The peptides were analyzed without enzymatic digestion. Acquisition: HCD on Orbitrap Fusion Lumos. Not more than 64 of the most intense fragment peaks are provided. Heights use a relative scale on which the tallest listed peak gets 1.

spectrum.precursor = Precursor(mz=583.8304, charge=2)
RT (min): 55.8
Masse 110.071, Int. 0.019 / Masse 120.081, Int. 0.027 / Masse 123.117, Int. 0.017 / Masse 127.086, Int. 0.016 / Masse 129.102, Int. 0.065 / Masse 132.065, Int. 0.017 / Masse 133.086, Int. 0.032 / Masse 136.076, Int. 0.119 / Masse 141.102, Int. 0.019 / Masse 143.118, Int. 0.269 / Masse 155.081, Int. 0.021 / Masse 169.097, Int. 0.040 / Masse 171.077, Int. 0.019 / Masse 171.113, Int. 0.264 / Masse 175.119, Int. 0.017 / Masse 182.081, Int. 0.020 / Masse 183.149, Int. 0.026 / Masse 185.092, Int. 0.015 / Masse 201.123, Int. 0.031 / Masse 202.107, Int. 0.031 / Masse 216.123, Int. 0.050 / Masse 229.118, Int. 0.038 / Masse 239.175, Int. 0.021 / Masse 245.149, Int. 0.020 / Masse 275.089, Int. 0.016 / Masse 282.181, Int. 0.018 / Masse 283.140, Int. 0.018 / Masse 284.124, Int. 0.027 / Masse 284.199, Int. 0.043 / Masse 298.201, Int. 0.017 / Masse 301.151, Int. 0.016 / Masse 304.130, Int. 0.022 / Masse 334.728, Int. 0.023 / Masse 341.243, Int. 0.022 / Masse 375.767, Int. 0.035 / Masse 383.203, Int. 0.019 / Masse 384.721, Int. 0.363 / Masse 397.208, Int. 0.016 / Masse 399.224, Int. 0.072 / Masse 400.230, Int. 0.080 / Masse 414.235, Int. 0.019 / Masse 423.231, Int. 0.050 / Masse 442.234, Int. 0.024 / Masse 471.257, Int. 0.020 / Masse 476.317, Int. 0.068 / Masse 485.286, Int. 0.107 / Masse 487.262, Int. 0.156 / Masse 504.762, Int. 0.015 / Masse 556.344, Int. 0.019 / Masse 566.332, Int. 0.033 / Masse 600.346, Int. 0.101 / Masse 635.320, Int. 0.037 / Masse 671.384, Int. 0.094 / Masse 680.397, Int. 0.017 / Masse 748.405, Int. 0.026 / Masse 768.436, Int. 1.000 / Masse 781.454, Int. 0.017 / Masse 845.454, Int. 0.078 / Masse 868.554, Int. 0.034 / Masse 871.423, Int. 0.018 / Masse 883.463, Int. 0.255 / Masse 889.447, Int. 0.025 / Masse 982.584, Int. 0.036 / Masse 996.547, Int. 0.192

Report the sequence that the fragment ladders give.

For precursor m/z 583.8304 and charge 2+: neutral mass 1165.646 Da.

The y series goes from the C-terminus, and its starting value is water plus a proton (19.018):
y1 175.119: +156.101 = R
y3 400.230: +225.111 = a mass that would fit P + Q
y4 487.262: +87.032 = S
y5 600.346: +113.084 = L/I
y6 671.384: +71.038 = A
y7 768.436: +97.052 = P
y8 883.463: +115.027 = D
y9 996.547: +113.084 = L/I
Going from the last y ion to the whole peptide (MH+): 170.11 = a mass that would fit A + V, or G + L/I

b series read N-terminus first; origin at a proton (1.007):
b2 171.113: +170.106 = a mass that would fit A + V, or G + L/I
b3 284.199: +113.086 = L/I
b4 399.224: +115.025 = D
b? 680.397: +281.173 = a stretch that the mass alone does not identify

Sequence with mass gaps: [gap 170.106]LDPALS[gap 225.111]R. I and L are not distinguished.

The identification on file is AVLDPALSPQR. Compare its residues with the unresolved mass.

Gap 170.106 -> AV (170.106)
Gap 225.111 -> PQ (225.111)
Its calculated mass is 1165.646 Da, and the precursor gives 1165.646.

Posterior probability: 99%
Identified fragments:
  141.102 int. PA-CO
  143.118 a2
  169.097 int. PA
  171.113 b2
  175.119 y1
  185.092 int. SP
  201.123 int. LS
  229.118 int. LD
  282.181 int. PAL
  284.124 int. DPA
  284.199 b3
  383.203 y3-NH3
  384.721 y7++
  397.208 int. LDPA
  399.224 b4
  400.230 y3
  442.234 y8++
  487.262 y4
  600.346 y5
  671.384 y6
  680.397 b7
  768.436 y7
  883.463 y8
  996.547 y9